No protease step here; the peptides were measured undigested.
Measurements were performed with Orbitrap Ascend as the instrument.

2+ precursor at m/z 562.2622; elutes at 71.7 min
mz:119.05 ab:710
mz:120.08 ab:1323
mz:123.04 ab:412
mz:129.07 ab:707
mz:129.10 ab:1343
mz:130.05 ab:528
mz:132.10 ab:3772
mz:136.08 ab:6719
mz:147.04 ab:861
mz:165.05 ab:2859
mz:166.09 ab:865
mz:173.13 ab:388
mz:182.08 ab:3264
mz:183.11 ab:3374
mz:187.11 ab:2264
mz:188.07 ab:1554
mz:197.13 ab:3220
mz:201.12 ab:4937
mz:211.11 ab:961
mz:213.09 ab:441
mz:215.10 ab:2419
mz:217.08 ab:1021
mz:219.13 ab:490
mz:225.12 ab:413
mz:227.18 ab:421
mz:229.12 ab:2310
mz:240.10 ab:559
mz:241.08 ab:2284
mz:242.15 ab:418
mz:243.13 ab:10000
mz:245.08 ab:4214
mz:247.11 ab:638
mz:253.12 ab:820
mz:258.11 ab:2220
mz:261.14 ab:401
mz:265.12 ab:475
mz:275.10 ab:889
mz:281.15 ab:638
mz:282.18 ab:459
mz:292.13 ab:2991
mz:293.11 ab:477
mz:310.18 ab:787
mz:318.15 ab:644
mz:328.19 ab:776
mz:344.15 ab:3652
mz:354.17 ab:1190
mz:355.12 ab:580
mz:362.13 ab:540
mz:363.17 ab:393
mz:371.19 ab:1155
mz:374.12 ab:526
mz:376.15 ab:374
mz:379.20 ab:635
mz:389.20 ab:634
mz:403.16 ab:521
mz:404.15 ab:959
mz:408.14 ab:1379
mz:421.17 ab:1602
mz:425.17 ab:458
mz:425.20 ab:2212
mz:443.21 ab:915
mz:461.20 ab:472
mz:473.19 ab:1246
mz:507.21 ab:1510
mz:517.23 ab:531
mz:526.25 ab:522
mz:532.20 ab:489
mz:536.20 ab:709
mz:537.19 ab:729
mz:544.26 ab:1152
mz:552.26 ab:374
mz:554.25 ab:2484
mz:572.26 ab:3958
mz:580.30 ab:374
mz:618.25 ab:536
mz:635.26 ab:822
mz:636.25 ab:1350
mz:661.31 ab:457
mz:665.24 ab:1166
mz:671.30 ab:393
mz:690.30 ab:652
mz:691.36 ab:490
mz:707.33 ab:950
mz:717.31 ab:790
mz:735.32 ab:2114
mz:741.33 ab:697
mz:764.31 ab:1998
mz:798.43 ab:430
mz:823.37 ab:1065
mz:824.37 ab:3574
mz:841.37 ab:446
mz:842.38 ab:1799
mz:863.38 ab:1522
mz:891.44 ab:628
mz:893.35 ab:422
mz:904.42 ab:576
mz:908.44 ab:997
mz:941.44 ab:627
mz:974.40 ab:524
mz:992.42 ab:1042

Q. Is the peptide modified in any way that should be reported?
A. Modifications to report: none.

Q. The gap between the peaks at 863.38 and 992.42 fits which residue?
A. That is a gap of 129.04, so it matches glutamate (E) (residue mass 129.04).

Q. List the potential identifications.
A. EVVDEYQEL
Match confidence: high, 99%

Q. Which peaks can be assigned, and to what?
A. 132.10 = y1, 261.14 = y2, 389.20 = y3, 552.26 = y4, 229.12 = b2, 328.19 = b3, 443.21 = b4, 572.26 = b5, 735.32 = b6, 863.38 = b7, 992.42 = b8, 243.13 = y2-H2O, 371.19 = y3-H2O, 211.11 = b2-H2O, 310.18 = b3-H2O, 425.20 = b4-H2O, 554.25 = b5-H2O, 717.31 = b6-H2O, 974.40 = b8-H2O, 201.12 = a2, 544.26 = a5, 707.33 = a6, 344.15 = int(VDE), 403.16 = int(EYQ-H2O), 408.14 = int(DEY), 421.17 = int(EYQ), 507.21 = int(VDEY), 536.20 = int(DEYQ), 136.08 = Imm-Y

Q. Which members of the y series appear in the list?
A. y1, y2, y3 and y4.

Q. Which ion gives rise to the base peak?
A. m/z 243.13 is y2-H2O: the last 2 residues (EL), charge 1+ after loss of water.

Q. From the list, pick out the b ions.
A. b2, b3, b4, b5, b6, b7 and b8.

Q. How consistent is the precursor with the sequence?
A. The error is +1.6 ppm, given a calculated m/z of 562.2613.